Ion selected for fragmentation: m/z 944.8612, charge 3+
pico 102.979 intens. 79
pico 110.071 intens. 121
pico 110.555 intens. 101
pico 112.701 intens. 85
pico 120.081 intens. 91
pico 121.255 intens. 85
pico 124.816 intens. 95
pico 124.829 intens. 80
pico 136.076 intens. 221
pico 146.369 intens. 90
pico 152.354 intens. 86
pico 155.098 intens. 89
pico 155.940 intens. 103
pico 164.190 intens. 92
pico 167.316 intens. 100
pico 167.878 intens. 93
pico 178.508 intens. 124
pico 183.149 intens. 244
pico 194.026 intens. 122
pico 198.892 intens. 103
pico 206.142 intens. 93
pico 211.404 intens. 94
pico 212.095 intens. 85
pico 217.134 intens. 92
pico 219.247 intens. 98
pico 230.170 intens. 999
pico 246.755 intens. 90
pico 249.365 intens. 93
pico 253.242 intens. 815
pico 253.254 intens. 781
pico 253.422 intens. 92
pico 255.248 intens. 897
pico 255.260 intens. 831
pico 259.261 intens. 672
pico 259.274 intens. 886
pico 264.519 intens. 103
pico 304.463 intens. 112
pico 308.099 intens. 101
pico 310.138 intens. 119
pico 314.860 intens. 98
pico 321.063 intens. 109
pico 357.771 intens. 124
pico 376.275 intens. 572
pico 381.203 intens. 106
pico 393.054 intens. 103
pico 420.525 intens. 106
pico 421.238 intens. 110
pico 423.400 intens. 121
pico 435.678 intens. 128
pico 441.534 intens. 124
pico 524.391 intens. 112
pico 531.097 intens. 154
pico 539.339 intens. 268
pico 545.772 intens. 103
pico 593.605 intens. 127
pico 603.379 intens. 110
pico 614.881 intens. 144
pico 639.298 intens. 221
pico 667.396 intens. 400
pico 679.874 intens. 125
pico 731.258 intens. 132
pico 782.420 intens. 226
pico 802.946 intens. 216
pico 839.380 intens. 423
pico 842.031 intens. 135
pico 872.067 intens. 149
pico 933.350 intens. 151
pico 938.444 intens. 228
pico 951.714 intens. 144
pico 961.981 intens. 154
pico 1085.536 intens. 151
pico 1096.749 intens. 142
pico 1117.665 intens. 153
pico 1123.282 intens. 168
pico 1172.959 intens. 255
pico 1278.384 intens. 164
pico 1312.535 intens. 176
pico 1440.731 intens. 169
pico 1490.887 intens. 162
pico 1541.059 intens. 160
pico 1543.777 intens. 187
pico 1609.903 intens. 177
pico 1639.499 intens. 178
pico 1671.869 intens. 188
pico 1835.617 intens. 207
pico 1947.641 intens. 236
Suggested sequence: [TMT6plex]-DDK[TMT6plex]VFLLGEEVALYDGAYK[TMT6plex]
Confidence in the match: very likely
Modifications: a TMT 6/10/11-plex tag on the N-terminus, a TMT 6/10/11-plex tag on K3 and a TMT 6/10/11-plex tag on K19
Elemental formula: C123[13C]12H209N24[15N]3O38
Mass error: +1.8 ppm
Share of listed intensity explained: 18%
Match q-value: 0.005
Protein's organism: Mytilus galloprovincialis
Measured neutral mass: 2831.562 Da
Ion assignments: {"imm F": 120.08, "imm Y": 136.08, "intact tag": 230.17, "y1": 376.28, "y2": 539.34, "y4": 667.40, "y5": 782.42, "b10²⁺": 802.95, "y12": 1543.78}

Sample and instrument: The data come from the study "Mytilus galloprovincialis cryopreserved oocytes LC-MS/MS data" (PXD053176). In terms of species, the sample is from Mytilus galloprovincialis. Sample details: material: oocytes; multiplexed conditions: seawater control, DMSO 1.5 M, ethylene glycol 1.5 M, each cryoprotectant with flash freezing or monitored slow freezing; fraction: 5. Proteolysis: trypsin. Data acquired on LTQ Orbitrap Elite.